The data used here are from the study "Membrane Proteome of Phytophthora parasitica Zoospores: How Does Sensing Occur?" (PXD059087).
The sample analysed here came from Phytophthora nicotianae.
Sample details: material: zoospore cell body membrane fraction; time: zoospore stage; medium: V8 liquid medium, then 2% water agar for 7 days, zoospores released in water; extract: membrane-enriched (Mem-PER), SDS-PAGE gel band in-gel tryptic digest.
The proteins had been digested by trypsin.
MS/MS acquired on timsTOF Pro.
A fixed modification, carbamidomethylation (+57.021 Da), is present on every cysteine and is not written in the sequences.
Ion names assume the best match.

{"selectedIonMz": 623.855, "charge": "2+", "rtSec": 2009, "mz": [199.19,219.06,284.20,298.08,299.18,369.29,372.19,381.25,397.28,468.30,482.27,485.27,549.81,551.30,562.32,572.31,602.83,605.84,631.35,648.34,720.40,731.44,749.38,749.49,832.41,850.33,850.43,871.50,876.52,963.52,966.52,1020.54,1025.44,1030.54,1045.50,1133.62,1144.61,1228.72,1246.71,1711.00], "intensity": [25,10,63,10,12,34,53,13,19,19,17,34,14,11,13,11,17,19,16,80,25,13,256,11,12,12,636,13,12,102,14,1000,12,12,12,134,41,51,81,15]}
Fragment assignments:
372.19 → y4
485.27 → y5
648.34 → y6
749.38 → y7
850.43 → y8
963.52 → y9
1020.54 → y10
1133.62 → y11
284.20 → b3
397.28 → b4
369.29 → a4
1246.71 → parent
Call: LLGITTYLAD[Dehydrated]GK (probable, 85%); something unlisted (unlikely, 15%)
Chemical formula: C58H95N13O17
Intensity explained: 84%
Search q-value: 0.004
Stretches of unproven order: A9-K12